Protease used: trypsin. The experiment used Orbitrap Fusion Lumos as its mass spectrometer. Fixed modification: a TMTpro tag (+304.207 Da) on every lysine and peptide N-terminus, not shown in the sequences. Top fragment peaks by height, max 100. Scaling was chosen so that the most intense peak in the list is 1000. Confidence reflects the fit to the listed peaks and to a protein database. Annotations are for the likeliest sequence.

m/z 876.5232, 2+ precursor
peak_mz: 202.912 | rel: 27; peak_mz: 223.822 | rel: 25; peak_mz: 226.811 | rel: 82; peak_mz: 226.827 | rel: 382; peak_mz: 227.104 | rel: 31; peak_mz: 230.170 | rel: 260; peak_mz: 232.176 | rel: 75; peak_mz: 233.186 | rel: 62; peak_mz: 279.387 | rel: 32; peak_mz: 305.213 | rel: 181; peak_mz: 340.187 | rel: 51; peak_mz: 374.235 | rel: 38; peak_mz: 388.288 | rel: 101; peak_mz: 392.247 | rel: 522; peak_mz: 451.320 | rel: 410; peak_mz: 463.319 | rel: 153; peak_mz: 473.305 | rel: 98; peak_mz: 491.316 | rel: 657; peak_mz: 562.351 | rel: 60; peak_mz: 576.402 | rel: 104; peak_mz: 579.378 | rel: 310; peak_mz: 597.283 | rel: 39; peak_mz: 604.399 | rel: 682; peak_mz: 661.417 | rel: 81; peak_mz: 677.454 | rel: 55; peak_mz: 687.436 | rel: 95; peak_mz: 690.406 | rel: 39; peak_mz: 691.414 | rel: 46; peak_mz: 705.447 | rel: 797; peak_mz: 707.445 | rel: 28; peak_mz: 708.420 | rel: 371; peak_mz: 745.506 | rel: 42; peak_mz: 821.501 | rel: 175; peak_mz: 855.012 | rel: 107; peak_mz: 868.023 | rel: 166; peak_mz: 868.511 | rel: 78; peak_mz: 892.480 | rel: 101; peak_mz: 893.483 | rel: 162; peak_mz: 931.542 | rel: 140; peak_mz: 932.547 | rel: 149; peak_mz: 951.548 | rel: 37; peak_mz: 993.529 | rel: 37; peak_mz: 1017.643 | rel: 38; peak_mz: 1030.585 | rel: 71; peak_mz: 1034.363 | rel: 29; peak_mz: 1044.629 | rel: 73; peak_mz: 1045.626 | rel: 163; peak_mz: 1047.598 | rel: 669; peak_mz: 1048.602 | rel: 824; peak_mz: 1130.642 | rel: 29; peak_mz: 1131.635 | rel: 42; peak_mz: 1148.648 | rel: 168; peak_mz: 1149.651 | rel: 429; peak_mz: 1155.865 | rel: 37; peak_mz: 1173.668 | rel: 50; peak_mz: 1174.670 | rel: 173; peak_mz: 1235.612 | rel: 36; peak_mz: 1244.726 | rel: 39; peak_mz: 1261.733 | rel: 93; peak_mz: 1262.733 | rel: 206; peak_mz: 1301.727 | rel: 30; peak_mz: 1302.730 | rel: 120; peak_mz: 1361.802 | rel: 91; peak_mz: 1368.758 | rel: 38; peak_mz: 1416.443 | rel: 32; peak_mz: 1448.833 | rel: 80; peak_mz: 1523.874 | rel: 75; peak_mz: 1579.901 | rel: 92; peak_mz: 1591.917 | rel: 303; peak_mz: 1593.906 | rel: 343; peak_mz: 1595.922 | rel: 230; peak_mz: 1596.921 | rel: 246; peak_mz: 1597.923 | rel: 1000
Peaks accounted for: 451.320: y1; 579.378: y2; 708.420: y3; 821.501: y4; 1047.598: y6; 1148.648: y7; 1261.733: y8; 392.247: b1; 491.316: b2; 604.399: b3; 705.447: b4; 931.542: b6; 1044.629: b7; 1173.668: b8; 1301.727: b9; 562.351: y2-NH3; 690.406: y3-H2O; 1130.642: y7-H2O; 473.305: b2-H2O; 687.436: b4-H2O; 463.319: a2; 576.402: a3; 677.454: a4; 227.104: PE internal; 340.187: PEI internal; 597.283: PEIEQ internal; 305.213: tag ion; 932.547: b6+i; 1048.602: y6+i
Possible peptides: {"SVITPEIEQK": 0.99}
Theoretical neutral mass: 1751.0326 Da
Precursor mass error: -0.4 ppm
Share of listed intensity explained: 55%
Backbone bonds with an ion: 8 of 9
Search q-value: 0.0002
Measured neutral mass: 1751.032 Da
Residues the ladder does not order: P5-E6